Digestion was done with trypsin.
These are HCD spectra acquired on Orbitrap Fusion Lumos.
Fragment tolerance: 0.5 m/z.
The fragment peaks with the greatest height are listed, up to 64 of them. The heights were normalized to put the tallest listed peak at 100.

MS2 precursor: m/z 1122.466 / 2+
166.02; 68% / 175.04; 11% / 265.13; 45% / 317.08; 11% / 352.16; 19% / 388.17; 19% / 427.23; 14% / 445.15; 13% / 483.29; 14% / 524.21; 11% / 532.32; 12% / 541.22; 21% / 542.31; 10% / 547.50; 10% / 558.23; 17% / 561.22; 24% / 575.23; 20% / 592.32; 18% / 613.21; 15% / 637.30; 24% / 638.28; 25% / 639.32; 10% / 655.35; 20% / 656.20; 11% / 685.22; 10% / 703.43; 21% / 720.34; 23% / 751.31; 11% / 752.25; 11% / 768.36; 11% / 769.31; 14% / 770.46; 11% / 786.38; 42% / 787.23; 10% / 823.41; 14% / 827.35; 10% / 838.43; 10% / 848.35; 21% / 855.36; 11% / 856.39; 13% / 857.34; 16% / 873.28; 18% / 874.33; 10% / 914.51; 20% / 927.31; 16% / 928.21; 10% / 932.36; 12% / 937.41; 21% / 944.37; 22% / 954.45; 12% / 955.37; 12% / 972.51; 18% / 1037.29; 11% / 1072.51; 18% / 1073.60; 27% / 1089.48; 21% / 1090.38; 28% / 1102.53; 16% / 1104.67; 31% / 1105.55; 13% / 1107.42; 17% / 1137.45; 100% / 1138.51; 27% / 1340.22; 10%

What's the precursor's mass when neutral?
Neutral mass = 2 × (m/z − 1.00728) = 2242.917 Da.

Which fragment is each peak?
y_1 166.02 | y_2 265.13 | y_3 352.16 | y_4 483.29 | y_10 1137.45 | b_3 317.08 | b_4 388.17 | b_5 445.15 | b_6 592.32 | b_7 720.34 | b_8 848.35 | b_11 1107.42 | b_5-H2O 427.23 | b_6-NH3 575.23 | b_9-NH3 932.36 | b_11-H2O 1089.48 | b_11-NH3 1090.38 | a_2 175.04 | y_10 isotope 1138.51

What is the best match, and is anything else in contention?
DSNAGFQQTSAPQSNNNMSVM(ox), high

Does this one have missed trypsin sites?
No.